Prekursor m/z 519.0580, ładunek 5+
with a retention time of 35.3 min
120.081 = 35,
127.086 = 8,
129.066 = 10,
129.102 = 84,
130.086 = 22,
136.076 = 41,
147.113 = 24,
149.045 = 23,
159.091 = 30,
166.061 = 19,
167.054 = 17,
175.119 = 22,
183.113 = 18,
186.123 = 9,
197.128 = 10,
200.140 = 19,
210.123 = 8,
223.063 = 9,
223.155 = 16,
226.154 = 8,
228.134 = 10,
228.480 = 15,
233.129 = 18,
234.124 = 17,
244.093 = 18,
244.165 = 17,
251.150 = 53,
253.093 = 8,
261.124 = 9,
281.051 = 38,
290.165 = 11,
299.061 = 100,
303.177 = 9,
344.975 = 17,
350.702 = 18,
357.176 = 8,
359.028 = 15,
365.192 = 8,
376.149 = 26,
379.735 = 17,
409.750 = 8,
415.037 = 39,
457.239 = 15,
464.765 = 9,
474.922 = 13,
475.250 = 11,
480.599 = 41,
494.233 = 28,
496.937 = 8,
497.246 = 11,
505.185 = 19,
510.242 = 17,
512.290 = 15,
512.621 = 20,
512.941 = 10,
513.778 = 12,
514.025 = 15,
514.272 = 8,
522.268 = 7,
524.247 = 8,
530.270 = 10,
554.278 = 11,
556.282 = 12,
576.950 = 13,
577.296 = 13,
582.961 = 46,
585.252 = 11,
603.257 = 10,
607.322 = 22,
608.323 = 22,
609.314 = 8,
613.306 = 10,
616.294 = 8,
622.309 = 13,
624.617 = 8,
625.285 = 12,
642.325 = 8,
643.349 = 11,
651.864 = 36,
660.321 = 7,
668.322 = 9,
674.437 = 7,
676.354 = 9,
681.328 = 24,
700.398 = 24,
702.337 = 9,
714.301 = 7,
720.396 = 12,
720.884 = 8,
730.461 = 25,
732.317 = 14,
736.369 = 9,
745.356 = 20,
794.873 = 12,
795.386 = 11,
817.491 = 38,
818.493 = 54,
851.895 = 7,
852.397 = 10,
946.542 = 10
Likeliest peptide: QVPYDEISAVHQHSYHPSGSKPK
Confidence: 90%
Mods: none; Chemical formula: C115H171N33O36; Theoretical neutral mass: 2590.2564 Da; Error: -1.1 ppm; Cleavages seen: 8 of 22; Measured neutral mass: 2590.254 Da; Residues whose order the peaks leave open: Q1-V2, P3-E6, S8-A9, H11-H16, P17-K21
Ion assignments:
129.102 y1-H2O
130.086 y1-NH3
136.076 imm Y
147.113 y1
200.140 a2
210.123 b2-H2O
226.154 y2-H2O
228.134 b2
244.165 y2
350.702 y7(2+)
497.246 y13(3+)
530.270 y14(3+)
582.961 y16(3+)
668.322 y12-NH3(2+)
700.398 y7
714.301 b6-H2O
732.317 b6
Probably mixed in: LHNELQSGSLRLGK, charge 3, m/z 517.96; its peaks: b2 251.150, b3 365.192, b4 494.233, b5 607.322, y7 730.461, y8 817.491

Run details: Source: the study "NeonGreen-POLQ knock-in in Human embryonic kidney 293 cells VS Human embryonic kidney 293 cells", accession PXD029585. Sample from Homo sapiens. The sample: strain: HEK-293T; material: nuclear extract; extract: mNeonGreen-Trap immunoprecipitation. The digest was prepared with trypsin. Fragment spectra were generated by HCD and measured on Orbitrap Exploris 480.